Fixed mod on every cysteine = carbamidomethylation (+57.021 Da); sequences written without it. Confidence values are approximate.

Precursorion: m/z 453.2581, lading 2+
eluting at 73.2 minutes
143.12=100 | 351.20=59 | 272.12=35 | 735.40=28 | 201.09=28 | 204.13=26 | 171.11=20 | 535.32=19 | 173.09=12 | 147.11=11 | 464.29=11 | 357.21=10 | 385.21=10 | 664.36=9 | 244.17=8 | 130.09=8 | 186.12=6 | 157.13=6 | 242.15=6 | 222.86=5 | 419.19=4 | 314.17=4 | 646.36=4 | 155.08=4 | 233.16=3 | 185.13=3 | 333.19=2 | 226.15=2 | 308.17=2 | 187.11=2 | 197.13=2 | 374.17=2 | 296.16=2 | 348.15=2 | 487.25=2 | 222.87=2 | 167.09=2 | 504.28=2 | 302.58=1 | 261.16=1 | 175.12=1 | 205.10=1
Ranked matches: {"GIAEAIFGK": "near certain"}
Formula: C42H68N10O12
Monoisotopic mass: 904.5018 Da
Intensity explained: 89%
Bonds covered: 7 of 8
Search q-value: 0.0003
Protein match: Homocysteine S-methyltransferase 3 (KK1_007697, A0A151U6Y9)
Species: Cajanus cajan
Precursor neutral mass: 904.502 Da
Order not fixed by the main ion series: G1-I2
Labelled peaks: 143.12: a2; 351.20: y3; 272.12: AEA internal; 735.40: y7; 201.09: AE internal; 204.13: y2; 171.11: b2; 535.32: y5; 173.09: AE-CO internal; 147.11: y1; 464.29: y4; 385.21: IAEA internal; 664.36: y6; 130.09: y1-NH3; 186.12: y2-H2O; 157.13: IA-CO internal; 242.15: b3; 314.17: IAE internal; 646.36: y6-H2O; 233.16: IF-CO internal; 185.13: IA internal; 333.19: y3-H2O; 187.11: y2-NH3; 296.16: IAE-H2O internal; 261.16: IF internal; 205.10: FG internal

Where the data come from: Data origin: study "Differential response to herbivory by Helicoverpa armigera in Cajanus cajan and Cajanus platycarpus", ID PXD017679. Species: Cajanus cajan. Experimental condition: material: leaf. Proteolysis was carried out with trypsin. Mass spectrometer used: Q Exactive HF.